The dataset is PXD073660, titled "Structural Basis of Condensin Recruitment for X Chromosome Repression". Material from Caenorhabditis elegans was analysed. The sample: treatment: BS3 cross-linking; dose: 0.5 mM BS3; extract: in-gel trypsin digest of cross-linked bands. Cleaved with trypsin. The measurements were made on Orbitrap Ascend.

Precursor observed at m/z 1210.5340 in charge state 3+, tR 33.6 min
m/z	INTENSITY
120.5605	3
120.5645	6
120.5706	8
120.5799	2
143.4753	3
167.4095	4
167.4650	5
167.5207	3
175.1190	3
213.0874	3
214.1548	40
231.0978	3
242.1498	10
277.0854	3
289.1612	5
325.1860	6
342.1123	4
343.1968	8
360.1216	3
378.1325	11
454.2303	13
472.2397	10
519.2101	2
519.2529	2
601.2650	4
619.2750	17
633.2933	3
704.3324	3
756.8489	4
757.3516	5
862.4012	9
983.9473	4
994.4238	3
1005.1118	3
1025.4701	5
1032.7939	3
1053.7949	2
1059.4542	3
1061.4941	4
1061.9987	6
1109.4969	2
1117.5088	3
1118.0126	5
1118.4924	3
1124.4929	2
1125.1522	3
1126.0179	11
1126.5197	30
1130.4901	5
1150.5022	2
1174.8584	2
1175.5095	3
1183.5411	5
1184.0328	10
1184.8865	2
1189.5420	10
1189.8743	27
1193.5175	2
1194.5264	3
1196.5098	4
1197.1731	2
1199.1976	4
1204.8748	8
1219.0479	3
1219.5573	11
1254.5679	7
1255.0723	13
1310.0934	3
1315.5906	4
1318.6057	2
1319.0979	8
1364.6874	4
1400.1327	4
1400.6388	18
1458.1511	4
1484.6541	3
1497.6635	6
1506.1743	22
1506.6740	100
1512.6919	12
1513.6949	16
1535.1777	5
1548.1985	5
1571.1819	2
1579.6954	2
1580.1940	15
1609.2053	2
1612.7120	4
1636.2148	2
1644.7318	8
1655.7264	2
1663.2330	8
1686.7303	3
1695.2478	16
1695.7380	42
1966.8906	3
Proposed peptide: (cam)-ALTEM(ox)PDYQAADERPNNQPTTSTYGTANTENR
Estimated confidence: 0.75
Neutral mass: 3628.580 Da
Interpreted peaks:
y1	175.1190
y2	289.1612
y4	519.2529
y5	633.2933
y6	704.3324
y8	862.4012
y9	1025.4701
y10	1126.5197
y14	1512.6919
y14^2	756.8489
y19^2	1061.4941
y20^2	1126.0179
y21^2	1183.5411
y22^2	1219.0479
y23^2	1254.5679
y24^2	1318.6057
y25^2	1400.1327
y27^2	1506.1743
y28^2	1579.6954
b2	242.1498
b3	343.1968
b4	472.2397
b5	619.2750
b8	994.4238
b10	1193.5175
b18^2	1059.4542
y10-NH3	1109.4969
y11-NH3	1196.5098
y20-NH3^2	1117.5088
y24-NH3^2	1310.0934
y27-NH3^2	1497.6635
y28-NH3^2	1571.1819
b3-H2O	325.1860
b4-H2O	454.2303
b5-H2O	601.2650
b10-H2O	1175.5095
a2	214.1548
prec-NH3^3	1204.8748
int(M(ox)PD)	360.1216
int(TEM(ox))	378.1325
y14^2+i	757.3516
y19^2+i	1061.9987
y20-NH3^2+i	1118.0126
y21^2+i	1184.0328
b10+i	1194.5264
y23^2+i	1255.0723
y14+i	1513.6949